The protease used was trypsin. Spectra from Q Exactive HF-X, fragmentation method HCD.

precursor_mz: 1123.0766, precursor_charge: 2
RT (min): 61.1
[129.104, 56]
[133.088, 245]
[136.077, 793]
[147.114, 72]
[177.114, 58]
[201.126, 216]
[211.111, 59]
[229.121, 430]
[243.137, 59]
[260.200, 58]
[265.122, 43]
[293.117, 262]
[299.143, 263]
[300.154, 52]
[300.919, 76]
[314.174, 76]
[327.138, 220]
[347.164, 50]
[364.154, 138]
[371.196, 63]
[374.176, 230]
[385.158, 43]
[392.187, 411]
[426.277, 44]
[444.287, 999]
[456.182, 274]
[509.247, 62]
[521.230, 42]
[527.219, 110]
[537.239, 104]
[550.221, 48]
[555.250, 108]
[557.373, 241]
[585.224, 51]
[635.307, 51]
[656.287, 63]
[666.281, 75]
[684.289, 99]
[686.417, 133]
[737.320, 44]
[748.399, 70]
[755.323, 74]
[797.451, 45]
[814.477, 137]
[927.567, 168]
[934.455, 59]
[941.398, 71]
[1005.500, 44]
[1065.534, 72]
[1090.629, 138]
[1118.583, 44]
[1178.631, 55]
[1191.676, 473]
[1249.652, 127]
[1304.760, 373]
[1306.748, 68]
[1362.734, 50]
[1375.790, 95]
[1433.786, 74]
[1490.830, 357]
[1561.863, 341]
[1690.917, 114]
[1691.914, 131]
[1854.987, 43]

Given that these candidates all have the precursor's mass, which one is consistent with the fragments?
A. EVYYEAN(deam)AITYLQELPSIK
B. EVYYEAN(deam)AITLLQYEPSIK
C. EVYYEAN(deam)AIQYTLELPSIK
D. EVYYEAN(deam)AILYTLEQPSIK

Final answer: A, EVYYEAN(deam)AITYLQELPSIK. Matches (b and y ions) = 19 for A, 16 for B, 17 for C and 16 for D.

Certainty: 99%
Fragment ions: 129.104 y1-H2O | 136.077 immonium Y | 147.114 y1 | 201.126 a2 | 211.111 b2-H2O | 229.121 b2 | 243.137 internal EL | 260.200 y2 | 265.122 internal TY | 293.117 internal YE | 299.143 internal YY-CO | 327.138 internal YY | 364.154 internal YEA | 371.196 internal LQE | 374.176 b3-H2O | 392.187 b3 | 426.277 y4-H2O | 444.287 y4 | 456.182 internal YYE | 527.219 internal YYEA | 537.239 b4-H2O | 555.250 b4 | 557.373 y5 | 666.281 b5-H2O | 684.289 b5 | 686.417 y6 | 737.320 b6-H2O | 797.451 y7-NH3 | 814.477 y7 | 927.567 y8 | 941.398 b8 | 1090.629 y9 | 1191.676 y10 | 1304.760 y11 | 1375.790 y12 | 1490.830 y13 | 1561.863 y14 | 1690.917 y15 | 1691.914 y15 13C